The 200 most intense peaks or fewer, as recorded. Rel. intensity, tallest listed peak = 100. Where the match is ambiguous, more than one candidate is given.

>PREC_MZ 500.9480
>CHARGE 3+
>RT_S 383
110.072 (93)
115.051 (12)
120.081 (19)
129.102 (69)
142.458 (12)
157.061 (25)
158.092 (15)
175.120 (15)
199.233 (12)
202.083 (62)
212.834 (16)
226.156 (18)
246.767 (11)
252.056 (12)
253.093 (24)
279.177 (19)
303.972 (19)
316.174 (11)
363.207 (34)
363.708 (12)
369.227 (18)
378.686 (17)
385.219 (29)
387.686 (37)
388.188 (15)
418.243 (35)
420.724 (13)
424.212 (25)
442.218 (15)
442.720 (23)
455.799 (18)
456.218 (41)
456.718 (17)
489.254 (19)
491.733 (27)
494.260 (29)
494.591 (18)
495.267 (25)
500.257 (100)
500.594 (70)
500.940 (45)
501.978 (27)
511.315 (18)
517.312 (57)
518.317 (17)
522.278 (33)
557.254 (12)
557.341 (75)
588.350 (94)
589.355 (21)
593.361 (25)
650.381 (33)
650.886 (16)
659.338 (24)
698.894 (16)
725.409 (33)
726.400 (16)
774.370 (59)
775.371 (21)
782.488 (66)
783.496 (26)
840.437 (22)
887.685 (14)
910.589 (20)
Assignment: SNNFQKPKPAK[+57.0215]GK (speculative)
Marked peaks: 120.081 = imm F, 129.102 = y1-H2O, 202.083 = b2, 279.177 = y5 2+, 455.799 = y8 2+, 511.315 = y9-NH3 2+, 557.341 = y5, 593.361 = y10 2+, 650.381 = y11 2+, 650.886 = y11 2+ iso1, 698.894 = y12-NH3 2+, 782.488 = y7, 783.496 = y7 iso1, 910.589 = y8

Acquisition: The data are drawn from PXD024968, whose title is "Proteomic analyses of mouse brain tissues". Sample source (organism): Mus musculus. Peptides were generated by digestion with trypsin. These are HCD spectra acquired on Q Exactive HF.